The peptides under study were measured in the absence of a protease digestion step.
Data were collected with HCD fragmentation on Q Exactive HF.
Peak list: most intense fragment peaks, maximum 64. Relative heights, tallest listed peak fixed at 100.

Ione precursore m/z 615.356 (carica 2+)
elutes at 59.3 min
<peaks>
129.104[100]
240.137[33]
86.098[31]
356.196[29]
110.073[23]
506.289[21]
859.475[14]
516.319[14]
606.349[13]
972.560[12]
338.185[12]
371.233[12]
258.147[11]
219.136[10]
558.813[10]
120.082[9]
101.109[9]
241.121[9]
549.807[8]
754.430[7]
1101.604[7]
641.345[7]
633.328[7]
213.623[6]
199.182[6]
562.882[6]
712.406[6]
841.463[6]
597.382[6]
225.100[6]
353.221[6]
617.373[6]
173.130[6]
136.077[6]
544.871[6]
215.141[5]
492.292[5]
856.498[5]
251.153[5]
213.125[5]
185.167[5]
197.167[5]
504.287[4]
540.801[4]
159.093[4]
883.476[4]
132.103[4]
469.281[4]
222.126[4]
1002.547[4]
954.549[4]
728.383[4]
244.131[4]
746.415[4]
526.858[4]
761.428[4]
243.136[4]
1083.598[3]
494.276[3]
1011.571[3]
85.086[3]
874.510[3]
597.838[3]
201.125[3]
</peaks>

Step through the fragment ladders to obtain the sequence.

The precursor is at m/z 615.356, its charge is 2+, and its neutral mass is 1228.697 Da.

y ions read from the C-terminal end; the starting point is water plus a proton (19.018):
y1 132.103: +113.085 = L/I
y2 219.136: +87.033 = S
y3 356.196: +137.060 = H
y4 469.281: +113.085 = L/I
y5 597.382: +128.101 = K
y6 712.406: +115.024 = D
y7 859.475: +147.069 = F
y8 972.560: +113.085 = L/I
y9 1101.604: +129.044 = E
End of the y ladder to MH+: 128.10 = K

b series from the N-terminal end, starting value H+ (1.007):
b2 258.147: +257.140 = perhaps E + K, or R + T (order unknown)
b3 371.233: +113.086 = L/I
b5 633.328: +262.095 = perhaps D + F, or M + M (order unknown)
b6 761.428: +128.100 = K
b7 874.510: +113.082 = L/I
b8 1011.571: +137.061 = H
End of the b ladder to MH+ - H2O: 200.12 = perhaps L/I + S, or T + V (order unknown)

Spectrum assigned to KEIFDKIHSL (calc. 1228.682 Da). Note that the steps do not separate L from I.

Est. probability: 99%
Fragment matches:
86.098,Imm-L/I
101.109,a1
110.073,Imm-H
120.082,Imm-F
132.103,y1
201.125,y2-H2O
215.141,EI-CO internal
219.136,y2
225.100,HS internal
240.137,b2-H2O
241.121,b2-NH3
243.136,EI internal
244.131,DK internal
251.153,IH internal
258.147,b2
338.185,y3-H2O
353.221,b3-H2O
356.196,y3
371.233,b3
469.281,y4
494.276,DKIH internal
504.287,IFDK internal
506.289,b8^2+
540.801,b9-H2O^2+
549.807,b9^2+
597.382,y5
606.349,precursor-H2O^2+
633.328,b5
712.406,y6
761.428,b6
841.463,y7-H2O
856.498,b7-H2O
859.475,y7
874.510,b7
954.549,y8-H2O
972.560,y8
1011.571,b8
1083.598,y9-H2O
1101.604,y9